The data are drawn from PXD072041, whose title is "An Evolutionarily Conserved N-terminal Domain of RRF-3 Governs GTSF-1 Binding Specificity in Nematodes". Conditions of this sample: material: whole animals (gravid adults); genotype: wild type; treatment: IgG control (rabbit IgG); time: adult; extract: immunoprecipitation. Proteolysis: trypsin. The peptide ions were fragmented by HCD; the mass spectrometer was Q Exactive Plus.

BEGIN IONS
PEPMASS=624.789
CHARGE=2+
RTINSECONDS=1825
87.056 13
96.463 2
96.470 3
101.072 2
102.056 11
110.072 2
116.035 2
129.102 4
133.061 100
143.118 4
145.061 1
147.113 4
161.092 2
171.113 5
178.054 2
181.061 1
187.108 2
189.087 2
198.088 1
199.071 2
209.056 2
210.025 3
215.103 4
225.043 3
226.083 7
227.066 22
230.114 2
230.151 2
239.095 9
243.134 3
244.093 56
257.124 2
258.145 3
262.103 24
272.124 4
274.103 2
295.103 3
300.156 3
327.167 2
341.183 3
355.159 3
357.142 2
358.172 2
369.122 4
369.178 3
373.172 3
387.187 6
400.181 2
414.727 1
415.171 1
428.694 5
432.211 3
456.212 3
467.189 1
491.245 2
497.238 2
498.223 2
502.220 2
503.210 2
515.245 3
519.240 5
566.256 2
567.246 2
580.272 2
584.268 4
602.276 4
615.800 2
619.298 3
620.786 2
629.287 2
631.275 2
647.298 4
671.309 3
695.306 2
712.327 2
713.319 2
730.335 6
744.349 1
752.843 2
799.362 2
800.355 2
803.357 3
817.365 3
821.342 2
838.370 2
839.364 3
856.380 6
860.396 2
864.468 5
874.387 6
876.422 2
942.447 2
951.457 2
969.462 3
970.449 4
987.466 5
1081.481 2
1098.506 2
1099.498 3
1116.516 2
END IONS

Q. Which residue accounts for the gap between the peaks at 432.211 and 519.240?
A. They sit 87.029 apart, and that matches serine (S) (residue mass 87.032).

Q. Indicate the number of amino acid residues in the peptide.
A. The peptide has 12 residues.

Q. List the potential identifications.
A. VDGTTQQSGIEN
Certainty: 99%

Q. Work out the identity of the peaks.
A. imm(N) = 87.056, imm(Q) = 101.072, imm(E) = 102.056, y1-17 = 116.035, y1 = 133.061, GI-28 internal = 143.118, SG internal = 145.061, GI internal = 171.113, a2 = 187.108, b2 = 215.103, TQ internal = 230.114, IE internal = 243.134, y2-18 = 244.093, QQ internal = 257.124, SGI internal = 258.145, y2 = 262.103, b3 = 272.124, DGT internal = 274.103, GIE internal = 300.156, b4-18 = 355.159, TQQ internal = 358.172, b4 = 373.172, SGIE internal = 387.187, y4 = 432.211, b5-18 = 456.212, y5-17 = 502.220, y5 = 519.240, b6-18 = 584.268, b6 = 602.276, y6-18 = 629.287, y6 = 647.298, b7-18 = 712.327, b7-17 = 713.319, b7 = 730.335, b8-18 = 799.362, b8 = 817.365, b9-18 = 856.380, b9 = 874.387, b10-18 = 969.462, b10-17 = 970.449, b10 = 987.466, b11-18 = 1098.506, b11-17 = 1099.498, b11 = 1116.516

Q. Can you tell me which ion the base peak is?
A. The annotation at m/z 133.061 is y1, which stands for the last residue (N), charge 1+.

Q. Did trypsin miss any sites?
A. No.

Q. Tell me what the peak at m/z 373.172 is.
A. m/z 373.172 is b4: the first 4 residues (VDGT), charge 1+.